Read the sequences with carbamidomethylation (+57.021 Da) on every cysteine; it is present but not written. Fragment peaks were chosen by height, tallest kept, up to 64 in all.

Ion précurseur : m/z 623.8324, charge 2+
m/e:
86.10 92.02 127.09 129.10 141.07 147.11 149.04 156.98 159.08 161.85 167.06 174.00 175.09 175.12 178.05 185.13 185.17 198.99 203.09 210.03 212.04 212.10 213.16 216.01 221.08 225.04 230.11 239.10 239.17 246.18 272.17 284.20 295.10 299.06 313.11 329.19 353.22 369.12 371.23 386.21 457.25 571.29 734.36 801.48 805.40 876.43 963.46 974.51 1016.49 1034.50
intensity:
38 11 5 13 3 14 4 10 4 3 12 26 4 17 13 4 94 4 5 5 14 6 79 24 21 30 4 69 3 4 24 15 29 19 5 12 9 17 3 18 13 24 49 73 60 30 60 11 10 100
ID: VLASAAYNAGPGR
Confidence in the match: confident
Chemical formula: C54H87N17O17
Mass error: +2.9 ppm
Explained intensity: 58%
Cleavages seen: 10 of 12
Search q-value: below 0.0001
Taxon: Pseudomonas aeruginosa
Residues whose order the peaks leave open: V1-L2, P11-G12
Fragment annotation:
86.10: imm. L/I
141.07: AS-H2O internal
159.08: AS internal
175.12: y1
185.13: LA internal
185.17: a2
212.10: GPG internal
213.16: b2
230.11: ASA internal
284.20: b3
329.19: y3
353.22: b4-H2O
371.23: b4
386.21: y4
457.25: y5
571.29: y6
734.36: y7
805.40: y8
876.43: y9
963.46: y10
1016.49: y11-H2O
1034.50: y11

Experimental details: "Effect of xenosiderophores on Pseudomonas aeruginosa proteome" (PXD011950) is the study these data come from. The specimen is from Pseudomonas aeruginosa PAO1. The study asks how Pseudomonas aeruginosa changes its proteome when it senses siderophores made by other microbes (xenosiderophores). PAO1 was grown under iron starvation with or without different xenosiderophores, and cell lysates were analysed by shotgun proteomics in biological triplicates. The sample: strain: PAO1; material: cell lysate; medium: iron-starvation medium. Digestion of the proteins employed trypsin. Spectra were acquired on Q Exactive.